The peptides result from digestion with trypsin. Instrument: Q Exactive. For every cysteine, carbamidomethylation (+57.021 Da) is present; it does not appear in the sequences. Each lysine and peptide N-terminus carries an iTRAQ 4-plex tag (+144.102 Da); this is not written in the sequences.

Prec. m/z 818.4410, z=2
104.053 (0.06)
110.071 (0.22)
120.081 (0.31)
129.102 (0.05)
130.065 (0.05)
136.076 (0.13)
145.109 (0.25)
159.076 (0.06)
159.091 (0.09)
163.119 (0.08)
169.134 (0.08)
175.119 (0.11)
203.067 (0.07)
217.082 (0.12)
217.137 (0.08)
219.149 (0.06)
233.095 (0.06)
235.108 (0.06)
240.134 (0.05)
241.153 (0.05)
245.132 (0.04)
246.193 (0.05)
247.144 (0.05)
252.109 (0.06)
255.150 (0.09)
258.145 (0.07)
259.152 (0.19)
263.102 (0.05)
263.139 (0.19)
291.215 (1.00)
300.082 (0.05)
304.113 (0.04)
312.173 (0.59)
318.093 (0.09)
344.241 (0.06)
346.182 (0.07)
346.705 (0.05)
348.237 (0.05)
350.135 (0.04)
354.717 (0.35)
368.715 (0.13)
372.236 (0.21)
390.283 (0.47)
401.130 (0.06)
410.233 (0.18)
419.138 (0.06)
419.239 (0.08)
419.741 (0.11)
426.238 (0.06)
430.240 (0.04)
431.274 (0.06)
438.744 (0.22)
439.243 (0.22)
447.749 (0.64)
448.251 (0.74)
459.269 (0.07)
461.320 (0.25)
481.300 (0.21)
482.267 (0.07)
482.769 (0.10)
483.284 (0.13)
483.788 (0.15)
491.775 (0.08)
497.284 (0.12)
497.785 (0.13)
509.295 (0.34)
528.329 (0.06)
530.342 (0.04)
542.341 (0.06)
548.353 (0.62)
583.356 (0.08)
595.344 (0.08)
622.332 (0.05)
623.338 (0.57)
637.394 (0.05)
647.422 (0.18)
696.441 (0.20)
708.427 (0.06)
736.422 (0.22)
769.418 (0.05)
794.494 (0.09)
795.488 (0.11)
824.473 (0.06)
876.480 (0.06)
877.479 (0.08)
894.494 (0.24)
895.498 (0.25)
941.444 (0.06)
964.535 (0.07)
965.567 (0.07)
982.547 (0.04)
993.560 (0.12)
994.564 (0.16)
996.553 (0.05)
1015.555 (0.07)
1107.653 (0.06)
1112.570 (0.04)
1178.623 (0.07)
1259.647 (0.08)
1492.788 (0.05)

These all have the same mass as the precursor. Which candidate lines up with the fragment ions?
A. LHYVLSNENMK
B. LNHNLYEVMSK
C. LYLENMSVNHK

Candidate B.

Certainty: 0.95
Peak annotations:
104.053: imm(M)
110.071: imm(H)
136.076: imm(Y)
145.109: intact tag
291.215: y1
344.241: a2
368.715: b5(2+)
372.236: b2
481.300: a3
509.295: b3
595.344: a4
623.338: b4
708.427: a5
736.422: b5